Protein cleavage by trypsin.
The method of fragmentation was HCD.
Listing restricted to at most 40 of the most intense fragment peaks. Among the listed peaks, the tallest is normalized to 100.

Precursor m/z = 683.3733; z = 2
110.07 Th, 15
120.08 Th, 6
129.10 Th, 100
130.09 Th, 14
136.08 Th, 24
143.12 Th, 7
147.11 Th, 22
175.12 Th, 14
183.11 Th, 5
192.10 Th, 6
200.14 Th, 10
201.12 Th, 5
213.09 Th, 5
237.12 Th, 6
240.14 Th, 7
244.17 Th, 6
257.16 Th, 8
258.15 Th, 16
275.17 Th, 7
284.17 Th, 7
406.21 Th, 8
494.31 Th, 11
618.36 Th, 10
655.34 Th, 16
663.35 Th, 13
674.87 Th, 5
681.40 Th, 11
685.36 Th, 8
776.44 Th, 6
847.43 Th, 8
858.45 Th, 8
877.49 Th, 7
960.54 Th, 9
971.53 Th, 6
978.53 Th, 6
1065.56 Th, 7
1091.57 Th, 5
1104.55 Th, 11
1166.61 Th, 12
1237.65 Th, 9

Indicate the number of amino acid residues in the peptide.
Peptide length = 13 residues.

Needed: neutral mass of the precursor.
In daltons, 1364.732, from (m/z − 1.00728) × 2.

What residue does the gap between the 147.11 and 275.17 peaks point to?
The spacing of 128.06 matches glutamine (Q), whose residue mass is 128.06.

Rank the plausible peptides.
KATSTTLGSLMQK [confident, 99%]

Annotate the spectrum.
* 129.10 = y1-H2O
* 130.09 = y1-NH3
* 147.11 = y1
* 183.11 = b2-NH3
* 200.14 = b2
* 257.16 = y2-H2O
* 258.15 = y2-NH3
* 275.17 = y2
* 406.21 = y3
* 663.35 = y6
* 674.87 = precursor-NH3(2+)
* 776.44 = y7
* 877.49 = y8
* 960.54 = b10
* 978.53 = y9
* 1065.56 = y10
* 1091.57 = b11
* 1166.61 = y11
* 1237.65 = y12

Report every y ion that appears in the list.
y1, y2, y3, y6, y7, y8, y9, y10, y11 and y12.

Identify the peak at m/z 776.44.
The peak at m/z 776.44 is assigned to y7, which represents the last 7 residues (LGSLMQK), charge 1+.

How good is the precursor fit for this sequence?
The error is -1.0 ppm, given a calculated m/z of 683.3740.